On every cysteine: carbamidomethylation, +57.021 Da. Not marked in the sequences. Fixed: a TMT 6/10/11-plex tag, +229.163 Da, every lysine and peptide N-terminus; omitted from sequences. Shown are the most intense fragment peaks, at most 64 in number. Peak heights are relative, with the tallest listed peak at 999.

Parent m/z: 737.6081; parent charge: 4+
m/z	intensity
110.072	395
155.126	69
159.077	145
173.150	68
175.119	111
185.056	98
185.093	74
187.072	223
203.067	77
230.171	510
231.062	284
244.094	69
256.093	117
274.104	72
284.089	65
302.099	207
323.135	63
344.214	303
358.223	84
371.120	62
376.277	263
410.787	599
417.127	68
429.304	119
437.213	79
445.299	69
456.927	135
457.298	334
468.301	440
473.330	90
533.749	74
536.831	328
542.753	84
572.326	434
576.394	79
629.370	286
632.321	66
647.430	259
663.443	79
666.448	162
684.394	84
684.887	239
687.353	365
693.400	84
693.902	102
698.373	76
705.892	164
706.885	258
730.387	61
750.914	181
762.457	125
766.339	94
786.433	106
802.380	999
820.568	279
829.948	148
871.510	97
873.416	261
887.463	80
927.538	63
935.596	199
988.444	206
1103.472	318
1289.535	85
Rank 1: NIDDDADDADSADQGQHN[Deamidated]SKK (confidence 99%)
Monoisotopic mass: 2946.4048 Da
Error: -0.5 ppm
Share of listed intensity explained: 78%
Backbone bonds with an ion: 18 of 20
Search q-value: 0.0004
Source protein: Chromosomal protein D1 (D1, P22058)
Position in protein: 289-309
Protein's organism: Drosophila melanogaster
Measured neutral mass: 2946.403 Da
Stretches of unproven order: G15-Q16, S19-K20
Peak labels: 376.277: y1; 820.568: y3; 410.787: y3²⁺; 935.596: y4; 468.301: y4²⁺; 536.831: y5²⁺; 358.223: y5³⁺; 629.370: y7²⁺; 693.400: y8²⁺; 750.914: y9²⁺; 786.433: y10²⁺; 829.948: y11²⁺; 887.463: y12²⁺; 344.214: b1; 457.298: b2; 572.326: b3; 687.353: b4; 802.380: b5; 873.416: b6; 988.444: b7; 1103.472: b8; 1289.535: b10; 684.394: y8-H2O²⁺; 684.887: y8-NH3²⁺; 429.304: a2; 159.077: int SA; 185.056: int DS-H2O; 187.072: int DA; 203.067: int DS; 231.062: int DD; 244.094: int DQ; 256.093: int ADS-H2O; 274.104: int ADS; 302.099: int DDA; 417.127: int DDDA; 445.299: int SK; 110.072: immonium H; 230.171: cleaved tag; 693.902: y8²⁺ M+1

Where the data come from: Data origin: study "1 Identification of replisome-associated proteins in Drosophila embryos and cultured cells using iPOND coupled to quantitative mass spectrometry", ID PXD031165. This sample is of Drosophila melanogaster origin. Experimental condition: extract: iPOND streptavidin pull-down of EdU-labelled nascent chromatin; multiplexed conditions: EdU pulse and thymidine chase replicates. The sample was digested using trypsin. Fragmentation mode: HCD.